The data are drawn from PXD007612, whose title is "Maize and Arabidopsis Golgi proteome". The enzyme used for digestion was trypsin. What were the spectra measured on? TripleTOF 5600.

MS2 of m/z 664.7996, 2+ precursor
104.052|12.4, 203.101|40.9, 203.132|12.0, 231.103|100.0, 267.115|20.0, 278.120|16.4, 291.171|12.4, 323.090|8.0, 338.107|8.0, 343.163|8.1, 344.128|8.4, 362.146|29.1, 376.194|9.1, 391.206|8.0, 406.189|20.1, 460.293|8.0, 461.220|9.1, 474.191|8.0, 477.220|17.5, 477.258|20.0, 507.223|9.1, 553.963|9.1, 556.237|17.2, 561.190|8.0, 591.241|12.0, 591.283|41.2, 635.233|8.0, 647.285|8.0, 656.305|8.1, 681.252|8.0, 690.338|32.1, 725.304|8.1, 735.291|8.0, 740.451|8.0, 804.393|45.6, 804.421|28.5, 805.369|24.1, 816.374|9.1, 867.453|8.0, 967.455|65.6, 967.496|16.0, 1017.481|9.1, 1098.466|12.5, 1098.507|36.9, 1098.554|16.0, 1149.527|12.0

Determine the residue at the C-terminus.
Lysine, i.e. K.

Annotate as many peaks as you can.
104.05  immonium M
203.10  a2
231.10  b2
278.12  YN internal
291.17  y3
344.13  b3-H2O
362.15  b3
406.19  y4
477.22  y5
591.28  y6
656.31  parent-NH3++
690.34  y7
804.39  y8
967.46  y9
1098.51  y10

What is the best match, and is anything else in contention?
TEMYNVNADGSK, probability 0.90

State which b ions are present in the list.
b2 and b3.

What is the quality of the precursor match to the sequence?
Calculation gives m/z 664.7930, hence an error of +9.9 ppm.

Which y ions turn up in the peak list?
y3, y4, y5, y6, y7, y8, y9 and y10.